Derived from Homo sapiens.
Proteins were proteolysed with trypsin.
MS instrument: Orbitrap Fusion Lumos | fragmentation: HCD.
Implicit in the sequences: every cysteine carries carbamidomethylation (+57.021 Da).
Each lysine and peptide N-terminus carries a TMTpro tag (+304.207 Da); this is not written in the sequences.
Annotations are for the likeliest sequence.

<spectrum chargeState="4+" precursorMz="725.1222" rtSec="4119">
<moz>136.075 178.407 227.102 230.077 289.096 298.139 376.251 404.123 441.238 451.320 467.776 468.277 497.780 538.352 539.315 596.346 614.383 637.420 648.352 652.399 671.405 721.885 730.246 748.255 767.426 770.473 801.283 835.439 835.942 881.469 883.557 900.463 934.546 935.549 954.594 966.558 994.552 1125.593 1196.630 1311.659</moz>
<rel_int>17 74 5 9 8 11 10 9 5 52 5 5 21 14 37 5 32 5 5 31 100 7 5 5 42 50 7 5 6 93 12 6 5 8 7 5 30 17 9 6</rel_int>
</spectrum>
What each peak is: {"451.320": "y1 +K", "614.383": "y2 +Y", "671.405": "y3 +G", "770.473": "y4 +V", "883.557": "y5 +I", "954.594": "y6 +A", "376.251": "b1 +A", "539.315": "b2 +Y", "652.399": "b3 +I", "767.426": "b4 +D", "881.469": "b5 +N", "994.552": "b6 +L", "1125.593": "b7 +M", "1196.630": "b8 +A", "1311.659": "b9 +D", "966.558": "a6", "230.077": "int. DN", "289.096": "int. CQ", "404.123": "int. CQD", "136.075": "immonium Y"}
Rank 1: AYIDNLMADGTCQDAAIVGYK
Posterior probability: 0.99
Mods: only the fixed ones
Molecular formula: C114[13C]14H203N27[15N]4O40S2
Monoisotopic mass: 2896.4596 Da
Error: +0.0 ppm
Cleavages seen: 15 of 20
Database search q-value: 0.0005
Measured neutral mass: 2896.460 Da
Specificity: one end was not made by the enzyme
Order not shown by the fragments: G10-A15